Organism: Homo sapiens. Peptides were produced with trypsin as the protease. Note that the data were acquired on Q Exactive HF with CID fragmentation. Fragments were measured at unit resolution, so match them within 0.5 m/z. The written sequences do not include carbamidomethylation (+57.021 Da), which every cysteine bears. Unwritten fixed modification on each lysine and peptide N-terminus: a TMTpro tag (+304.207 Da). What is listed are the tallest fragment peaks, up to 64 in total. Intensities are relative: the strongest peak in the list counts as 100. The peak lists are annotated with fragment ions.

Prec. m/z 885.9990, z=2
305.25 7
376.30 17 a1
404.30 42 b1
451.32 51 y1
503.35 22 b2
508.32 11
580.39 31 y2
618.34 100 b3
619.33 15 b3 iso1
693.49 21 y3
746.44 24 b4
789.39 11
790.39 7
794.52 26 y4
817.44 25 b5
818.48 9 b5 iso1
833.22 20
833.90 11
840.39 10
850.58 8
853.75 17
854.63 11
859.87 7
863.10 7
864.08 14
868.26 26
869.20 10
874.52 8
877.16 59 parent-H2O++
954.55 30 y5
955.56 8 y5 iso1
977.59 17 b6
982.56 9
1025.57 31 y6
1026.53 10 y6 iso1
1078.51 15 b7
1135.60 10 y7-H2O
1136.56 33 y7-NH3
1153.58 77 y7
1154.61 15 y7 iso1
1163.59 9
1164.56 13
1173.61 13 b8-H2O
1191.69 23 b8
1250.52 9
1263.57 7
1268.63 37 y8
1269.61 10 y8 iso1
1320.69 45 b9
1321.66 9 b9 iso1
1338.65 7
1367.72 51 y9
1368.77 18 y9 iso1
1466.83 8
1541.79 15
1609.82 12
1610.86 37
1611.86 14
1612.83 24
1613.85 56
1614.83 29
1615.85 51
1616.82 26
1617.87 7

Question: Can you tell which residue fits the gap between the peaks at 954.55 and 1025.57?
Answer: The spacing of 71.02 matches alanine (A), whose residue mass is 71.04.

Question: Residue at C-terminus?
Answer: That is lysine (K).

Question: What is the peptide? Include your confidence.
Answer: VVDQACTLEK, 99%

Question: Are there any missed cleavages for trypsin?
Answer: None present.

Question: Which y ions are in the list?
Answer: y1, y2, y3, y4, y5, y6, y7, y8 and y9.